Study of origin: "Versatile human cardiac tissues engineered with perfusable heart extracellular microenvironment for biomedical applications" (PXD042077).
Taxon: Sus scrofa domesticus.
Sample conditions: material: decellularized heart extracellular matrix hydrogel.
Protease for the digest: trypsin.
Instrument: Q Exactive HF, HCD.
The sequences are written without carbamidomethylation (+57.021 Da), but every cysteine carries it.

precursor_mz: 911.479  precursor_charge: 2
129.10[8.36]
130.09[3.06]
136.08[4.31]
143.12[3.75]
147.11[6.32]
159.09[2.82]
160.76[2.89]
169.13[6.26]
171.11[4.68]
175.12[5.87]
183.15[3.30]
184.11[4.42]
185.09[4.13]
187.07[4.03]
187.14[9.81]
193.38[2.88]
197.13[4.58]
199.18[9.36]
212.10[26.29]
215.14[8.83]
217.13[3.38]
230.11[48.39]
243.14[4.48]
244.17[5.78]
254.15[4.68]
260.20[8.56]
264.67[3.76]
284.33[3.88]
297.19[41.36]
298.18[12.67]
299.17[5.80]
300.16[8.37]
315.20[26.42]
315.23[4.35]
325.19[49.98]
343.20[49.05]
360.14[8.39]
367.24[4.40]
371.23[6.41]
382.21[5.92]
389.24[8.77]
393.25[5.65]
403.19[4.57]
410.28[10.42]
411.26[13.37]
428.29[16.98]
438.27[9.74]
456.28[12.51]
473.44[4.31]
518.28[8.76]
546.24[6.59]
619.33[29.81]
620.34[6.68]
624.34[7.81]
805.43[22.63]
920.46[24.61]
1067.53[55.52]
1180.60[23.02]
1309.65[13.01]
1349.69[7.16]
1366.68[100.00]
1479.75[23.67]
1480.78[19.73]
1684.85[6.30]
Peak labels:
  129.10 y1-H2O
  130.09 y1-NH3
  143.12 int. IG-CO
  147.11 y1
  171.11 int. IG
  187.07 int. GE
  187.14 int. TL-CO
  197.13 int. TL-H2O
  212.10 b3-H2O
  215.14 int. TL
  230.11 b3
  243.14 int. EI
  260.20 y2
  300.16 int. IGE
  315.20 a4
  325.19 b4-H2O
  343.20 b4
  360.14 int. TEE
  371.23 y3-H2O
  389.24 y3
  428.29 a5
  438.27 b5-H2O
  456.28 b5
  518.28 y4
  619.33 y5
  624.34 b7-H2O
  805.43 y7
  920.46 y8
  1067.53 y9
  1180.60 y10
  1309.65 y11
  1366.68 y12
  1479.75 y13
Plausible peptides: {"AGTLIGEIFDSVTEELK": "99%"}
Molecular formula: C81H132N18O29
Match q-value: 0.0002
Precursor neutral mass: 1820.943 Da
Residues the ladder does not order: A1-T3, S11-V12